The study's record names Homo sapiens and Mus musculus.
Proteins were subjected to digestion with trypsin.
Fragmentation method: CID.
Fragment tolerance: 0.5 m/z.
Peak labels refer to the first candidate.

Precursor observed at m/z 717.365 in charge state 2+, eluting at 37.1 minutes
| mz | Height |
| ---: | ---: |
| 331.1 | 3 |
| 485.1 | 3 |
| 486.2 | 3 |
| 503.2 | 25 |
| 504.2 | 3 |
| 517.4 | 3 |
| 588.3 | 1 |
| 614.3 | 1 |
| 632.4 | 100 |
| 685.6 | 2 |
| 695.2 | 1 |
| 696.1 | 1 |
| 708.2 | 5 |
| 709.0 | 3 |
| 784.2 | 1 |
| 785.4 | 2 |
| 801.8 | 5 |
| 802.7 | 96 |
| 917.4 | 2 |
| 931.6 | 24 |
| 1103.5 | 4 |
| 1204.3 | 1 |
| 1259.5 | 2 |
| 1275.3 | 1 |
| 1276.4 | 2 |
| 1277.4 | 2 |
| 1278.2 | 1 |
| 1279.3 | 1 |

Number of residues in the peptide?
The peptide is 10 residues long.

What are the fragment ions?
632.4 = b(3), 802.7 = y(7), 503.2 = y(4), 931.6 = b(6), 708.2 = prec-H2O 2+, 1103.5 = y(9), 485.1 = y(4)-H2O, 504.2 = y(4) isotope, 517.4 = b(2), 331.1 = b(1), 1259.5 = b(9), 614.3 = b(3)-H2O

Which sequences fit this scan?
(+229.16)-TWDPSDQSLR (0.99)

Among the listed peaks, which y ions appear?
y4, y7 and y9.

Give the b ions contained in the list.
b1, b2, b3, b6 and b9.

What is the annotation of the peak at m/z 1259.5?
m/z 1259.5: b(9), the first 9 residues (TWDPSDQSL), charge 1+.

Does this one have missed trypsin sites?
The peptide contains none.